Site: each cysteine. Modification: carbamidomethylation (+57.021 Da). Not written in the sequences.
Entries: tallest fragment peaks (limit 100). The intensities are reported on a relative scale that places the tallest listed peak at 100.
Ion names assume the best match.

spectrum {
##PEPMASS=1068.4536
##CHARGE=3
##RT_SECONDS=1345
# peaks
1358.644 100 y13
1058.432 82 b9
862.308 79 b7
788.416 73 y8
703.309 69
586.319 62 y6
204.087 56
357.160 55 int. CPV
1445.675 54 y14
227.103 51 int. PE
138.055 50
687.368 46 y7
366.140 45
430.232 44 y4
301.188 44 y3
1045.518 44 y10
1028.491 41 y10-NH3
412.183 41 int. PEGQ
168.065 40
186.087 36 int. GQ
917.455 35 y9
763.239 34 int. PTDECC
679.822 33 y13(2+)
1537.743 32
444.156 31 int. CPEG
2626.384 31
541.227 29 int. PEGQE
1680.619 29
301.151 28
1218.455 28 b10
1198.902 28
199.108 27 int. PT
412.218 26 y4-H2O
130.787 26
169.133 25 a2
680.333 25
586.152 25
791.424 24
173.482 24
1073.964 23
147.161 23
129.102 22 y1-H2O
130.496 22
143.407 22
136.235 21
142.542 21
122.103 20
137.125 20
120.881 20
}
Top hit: VPTDECCPVCPEGQESPTDQETTGVEGPK
Assignment confidence: good
Chemical formula: C129H203N35O54S3
Theoretical neutral mass: 3202.3377 Da
Mass error: +0.4 ppm
Intensity explained: 61%
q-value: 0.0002
Order taken from the database: V1-C7, P8-V9, P11-E15, P17-D19, G24-V25, G27-K29

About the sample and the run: Peptides were generated by digestion with trypsin. MS/MS acquired on Q Exactive.